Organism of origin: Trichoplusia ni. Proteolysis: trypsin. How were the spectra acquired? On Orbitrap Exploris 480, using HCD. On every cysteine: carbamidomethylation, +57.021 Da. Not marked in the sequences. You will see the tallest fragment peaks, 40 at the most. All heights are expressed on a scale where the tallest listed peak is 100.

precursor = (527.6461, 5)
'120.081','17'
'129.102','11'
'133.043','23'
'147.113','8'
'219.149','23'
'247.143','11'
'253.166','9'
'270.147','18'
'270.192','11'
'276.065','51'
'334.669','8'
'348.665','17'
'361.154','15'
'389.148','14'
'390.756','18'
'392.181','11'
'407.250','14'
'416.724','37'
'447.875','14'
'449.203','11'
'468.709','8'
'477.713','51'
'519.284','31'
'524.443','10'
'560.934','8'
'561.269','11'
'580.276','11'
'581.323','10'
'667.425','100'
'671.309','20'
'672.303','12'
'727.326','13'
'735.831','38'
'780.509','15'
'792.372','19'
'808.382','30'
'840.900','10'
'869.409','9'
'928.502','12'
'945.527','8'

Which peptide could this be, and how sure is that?
LRHCESNGPIECRFCHMRFK
ID confidence: 0.99

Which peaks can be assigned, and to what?
Imm-F at 120.081 | y1-H2O at 129.102 | Imm-C(cam) at 133.043 | y1 at 147.113 | b2-NH3 at 253.166 | b2 at 270.192 | b5 2+ at 348.665 | b6 2+ at 392.181 | b3 at 407.250 | y9 3+ at 447.875 | b7 2+ at 449.203 | b8-H2O 2+ at 468.709 | b8 2+ at 477.713 | y12 3+ at 560.934 | y12 3+ isotope at 561.269 | y4 at 581.323 | y9 2+ at 671.309 | y10 2+ at 735.831 | y11 2+ at 792.372 | y12 2+ at 840.900 | y13 2+ at 869.409

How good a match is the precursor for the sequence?
Taking 527.6470 as the calculated m/z, the error equals -1.6 ppm.

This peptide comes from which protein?
Zinc finger protein 613-like isoform X1 (LOC113494092, A0A7E5VIF8), residues 325 to 344.